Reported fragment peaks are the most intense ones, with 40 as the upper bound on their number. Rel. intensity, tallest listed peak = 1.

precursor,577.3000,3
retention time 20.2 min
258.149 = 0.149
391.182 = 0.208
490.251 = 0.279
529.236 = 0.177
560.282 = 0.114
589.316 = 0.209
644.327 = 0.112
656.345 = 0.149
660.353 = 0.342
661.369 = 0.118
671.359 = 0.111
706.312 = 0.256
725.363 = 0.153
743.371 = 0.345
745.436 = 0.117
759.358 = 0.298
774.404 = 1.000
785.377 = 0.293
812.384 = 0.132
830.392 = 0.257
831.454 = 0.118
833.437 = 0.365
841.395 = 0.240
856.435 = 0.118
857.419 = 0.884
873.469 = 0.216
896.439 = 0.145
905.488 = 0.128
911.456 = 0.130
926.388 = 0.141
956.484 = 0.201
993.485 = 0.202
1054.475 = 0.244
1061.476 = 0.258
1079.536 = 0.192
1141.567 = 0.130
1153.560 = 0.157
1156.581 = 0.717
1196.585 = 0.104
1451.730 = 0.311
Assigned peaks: 258.149 y2-H2O, 391.182 y3, 490.251 y4, 589.316 y5, 656.345 b6, 660.353 y6, 725.363 b7-H2O, 743.371 b7, 774.404 y7, 856.435 y8-NH3, 857.419 b8, 873.469 y8, 956.484 b9, 1141.567 b11
ID: KPAPDFSNVNAVVN[+0.9840]EK
Chance of being right: 98%
Mods: deamidation on N14
Calculated mass: 1728.8683 Da
Error: +5.7 ppm
Intensity explained: 45%
Bond coverage: 8 of 15
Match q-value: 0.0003

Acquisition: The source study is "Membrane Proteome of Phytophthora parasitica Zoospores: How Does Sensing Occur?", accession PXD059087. Biological source: Phytophthora nicotianae. Experimental condition: material: zoospore flagella membrane fraction; time: zoospore stage; medium: V8 liquid medium, then 2% water agar for 7 days, zoospores released in water; extract: membrane-enriched (Mem-PER), SDS-PAGE gel band in-gel tryptic digest. Cleavage enzyme: trypsin. Recorded on timsTOF Pro.